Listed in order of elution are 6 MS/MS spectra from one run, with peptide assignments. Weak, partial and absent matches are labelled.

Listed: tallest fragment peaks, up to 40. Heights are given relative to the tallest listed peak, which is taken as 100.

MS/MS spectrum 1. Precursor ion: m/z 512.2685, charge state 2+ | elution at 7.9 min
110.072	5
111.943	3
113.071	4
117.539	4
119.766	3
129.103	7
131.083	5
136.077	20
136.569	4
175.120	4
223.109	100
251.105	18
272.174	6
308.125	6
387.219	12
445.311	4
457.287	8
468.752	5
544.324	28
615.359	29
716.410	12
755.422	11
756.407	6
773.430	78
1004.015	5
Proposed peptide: SYGTASGKPR
How sure: very strong
Labelled peaks: 136.077 imm Y, 175.120 y1, 223.109 a2, 251.105 b2, 272.174 y2, 308.125 b3, 387.219 y8++, 457.287 y4, 468.752 y9++, 544.324 y5, 615.359 y6, 716.410 y7, 755.422 y8-H2O, 756.407 y8-NH3, 773.430 y8

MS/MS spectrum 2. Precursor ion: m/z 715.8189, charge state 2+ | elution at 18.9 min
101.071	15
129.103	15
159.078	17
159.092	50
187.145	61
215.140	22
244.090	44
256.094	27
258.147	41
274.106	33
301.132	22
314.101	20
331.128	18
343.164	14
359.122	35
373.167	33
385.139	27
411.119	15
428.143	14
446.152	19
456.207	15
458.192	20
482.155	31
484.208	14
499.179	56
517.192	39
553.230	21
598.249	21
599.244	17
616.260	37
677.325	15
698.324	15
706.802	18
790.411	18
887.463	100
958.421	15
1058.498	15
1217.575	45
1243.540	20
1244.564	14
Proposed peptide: WGEVEDTHDVDK via the M+1 peak
How sure: weak
Labelled peaks: 129.103 y1-H2O, 159.092 imm W, 706.802 precursor-NH3++, 958.421 y8, 1243.540 y11

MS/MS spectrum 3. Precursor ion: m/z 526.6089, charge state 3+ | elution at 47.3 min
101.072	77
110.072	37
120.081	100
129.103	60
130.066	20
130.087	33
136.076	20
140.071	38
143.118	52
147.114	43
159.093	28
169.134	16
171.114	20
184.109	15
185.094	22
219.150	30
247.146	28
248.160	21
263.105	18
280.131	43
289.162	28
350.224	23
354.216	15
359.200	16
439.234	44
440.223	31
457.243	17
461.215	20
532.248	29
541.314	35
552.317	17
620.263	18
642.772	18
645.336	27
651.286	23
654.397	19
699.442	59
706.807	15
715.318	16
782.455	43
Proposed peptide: SQIQSQLFLAGDNR via the M+1 peak
How sure: weak
Labelled peaks: 101.072 imm Q, 120.081 imm F, 289.162 y2, 439.234 b4-H2O, 457.243 b4, 461.215 y4, 532.248 y5, 645.336 y6

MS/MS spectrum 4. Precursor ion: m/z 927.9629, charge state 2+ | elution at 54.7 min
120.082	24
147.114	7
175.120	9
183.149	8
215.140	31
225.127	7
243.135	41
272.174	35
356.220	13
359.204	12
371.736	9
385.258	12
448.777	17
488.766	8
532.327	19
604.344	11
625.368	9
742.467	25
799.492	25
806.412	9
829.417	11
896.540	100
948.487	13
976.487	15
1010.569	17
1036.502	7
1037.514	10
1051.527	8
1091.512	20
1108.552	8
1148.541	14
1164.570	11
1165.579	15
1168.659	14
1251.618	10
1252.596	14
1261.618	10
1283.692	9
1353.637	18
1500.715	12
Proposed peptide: EIIFTSGATESN[Deamidated]NMVLK
How sure: weak
Lower-ranked matches: EIIFTSGATESNN[Deamidated]MVLK - very weak
Labelled peaks, assuming the first: 120.082 imm F, 147.114 y1, 215.140 a2, 225.127 b2-H2O, 243.135 b2, 356.220 b3, 604.344 b5, 806.412 y7, 1036.502 y9, 1164.570 y11, 1165.579 y11 isotope

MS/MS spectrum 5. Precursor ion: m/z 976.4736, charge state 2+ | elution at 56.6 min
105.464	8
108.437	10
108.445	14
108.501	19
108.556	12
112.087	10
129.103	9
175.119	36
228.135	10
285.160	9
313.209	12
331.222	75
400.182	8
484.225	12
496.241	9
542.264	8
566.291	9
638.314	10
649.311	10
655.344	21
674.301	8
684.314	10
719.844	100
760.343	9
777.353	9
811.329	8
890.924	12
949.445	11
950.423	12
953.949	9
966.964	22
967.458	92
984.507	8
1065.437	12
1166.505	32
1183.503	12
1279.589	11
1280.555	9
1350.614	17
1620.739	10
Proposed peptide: LGLNDAAITDEFNMDRR via the M+1 peak
How sure: very strong
Labelled peaks: 112.087 imm R-NH3, 175.119 y1, 228.135 int. LN, 313.209 y2-H2O, 331.222 y2, 400.182 int. GLND, 496.241 b5-NH3, 566.291 b6-H2O, 638.314 b7-NH3, 655.344 b7, 674.301 y5-NH3, 684.314 y11++, 719.844 y12++, 777.353 y13++, 890.924 y15++, 949.445 y7-H2O, 950.423 y7-NH3, 966.964 precursor-H2O++, 967.458 y7, 984.507 b10, 1065.437 y8-NH3, 1166.505 y9-NH3, 1183.503 y9, 1279.589 y10-NH3, 1350.614 y11-NH3, 1620.739 b15

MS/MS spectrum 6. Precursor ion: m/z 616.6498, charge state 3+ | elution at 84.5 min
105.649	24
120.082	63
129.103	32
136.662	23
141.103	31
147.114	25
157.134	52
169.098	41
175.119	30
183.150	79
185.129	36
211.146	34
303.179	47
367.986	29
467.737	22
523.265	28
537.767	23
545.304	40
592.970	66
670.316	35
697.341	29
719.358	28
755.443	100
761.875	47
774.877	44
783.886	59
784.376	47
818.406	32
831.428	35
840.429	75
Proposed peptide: APIEVLAETMPILEQR with a calcium ion in place of two protons (+37.947 Da); the site is not settled
How sure: weak
Labelled peaks: 141.103 a2, 157.134 int. LA-CO, 169.098 b2, 175.119 y1, 183.150 int. PI-CO, 185.129 int. LA, 211.146 int. PI, 303.179 y2, 545.304 y4, 592.970 y15+++, 719.358 y12++, 755.443 y6, 774.877 y13-H2O++, 783.886 y13++, 831.428 y14-H2O++, 840.429 y14++

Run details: Biological source: Saccharomyces cerevisiae. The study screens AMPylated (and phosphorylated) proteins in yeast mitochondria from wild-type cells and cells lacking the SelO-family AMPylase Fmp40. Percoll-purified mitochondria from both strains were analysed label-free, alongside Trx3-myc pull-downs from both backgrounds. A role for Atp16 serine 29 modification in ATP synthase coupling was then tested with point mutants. The peptides result from digestion with trypsin. Fragmentation used: HCD.